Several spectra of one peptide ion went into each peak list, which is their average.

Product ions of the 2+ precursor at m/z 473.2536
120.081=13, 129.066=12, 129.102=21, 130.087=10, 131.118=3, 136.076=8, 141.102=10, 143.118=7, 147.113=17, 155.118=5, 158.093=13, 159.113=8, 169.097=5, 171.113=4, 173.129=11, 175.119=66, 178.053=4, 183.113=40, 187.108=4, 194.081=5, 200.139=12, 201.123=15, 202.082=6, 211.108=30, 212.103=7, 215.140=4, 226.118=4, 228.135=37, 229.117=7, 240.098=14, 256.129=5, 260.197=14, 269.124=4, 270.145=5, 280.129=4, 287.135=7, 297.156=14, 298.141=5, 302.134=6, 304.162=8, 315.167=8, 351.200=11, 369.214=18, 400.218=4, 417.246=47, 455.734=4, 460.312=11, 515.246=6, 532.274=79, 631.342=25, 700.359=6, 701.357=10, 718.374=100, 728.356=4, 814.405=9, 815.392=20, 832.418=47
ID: LNSVDLER
Estimated confidence: confident, 99%
Modifications: none
Elemental formula: C39H68N12O15
Theoretical neutral mass: 944.4927 Da
Matched intensity: 67%
Order taken from the database: none
Matched peaks: 158.093 -> y1-NH3; 159.113 -> int SV-CO; 169.097 -> int SV-H2O; 175.119 -> y1; 187.108 -> int SV; 200.139 -> a2; 201.123 -> int DL-CO; 202.082 -> int NS; 211.108 -> b2-NH3; 228.135 -> b2; 229.117 -> int DL; 287.135 -> y2-NH3; 297.156 -> b3-H2O; 298.141 -> b3-NH3; 302.134 -> int SVD; 304.162 -> y2; 315.167 -> b3; 400.218 -> y3-NH3; 417.246 -> y3; 515.246 -> y4-NH3; 532.274 -> y4; 631.342 -> y5; 700.359 -> y6-H2O; 718.374 -> y6; 814.405 -> y7-H2O; 815.392 -> y7-NH3; 832.418 -> y7

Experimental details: Source organism: Escherichia coli. Fragmentation = HCD.